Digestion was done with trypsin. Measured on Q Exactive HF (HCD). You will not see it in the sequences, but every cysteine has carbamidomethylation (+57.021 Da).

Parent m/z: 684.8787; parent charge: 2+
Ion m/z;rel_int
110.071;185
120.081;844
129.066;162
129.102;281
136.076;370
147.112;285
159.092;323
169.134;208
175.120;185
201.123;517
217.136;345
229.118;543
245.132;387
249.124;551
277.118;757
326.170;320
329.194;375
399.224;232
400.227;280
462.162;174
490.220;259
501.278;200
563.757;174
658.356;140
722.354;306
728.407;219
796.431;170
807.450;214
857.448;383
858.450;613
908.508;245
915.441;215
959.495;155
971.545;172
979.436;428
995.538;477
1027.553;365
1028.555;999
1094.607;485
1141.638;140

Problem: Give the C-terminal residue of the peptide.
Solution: Arginine (R)

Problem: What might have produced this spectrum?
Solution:
- DLIGIENLTAPGR, probability 99%

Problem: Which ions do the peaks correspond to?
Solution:
mz,ion
175.120,y1
201.123,a2
229.118,b2
329.194,y3
399.224,b4
400.227,y4
501.278,y5
728.407,y7
857.448,y8
1027.553,y10

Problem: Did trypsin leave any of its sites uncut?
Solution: Count: 0.

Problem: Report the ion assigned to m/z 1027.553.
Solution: The identity of the m/z 1027.553 peak is y10: the last 10 residues (GIENLTAPGR), charge 1+.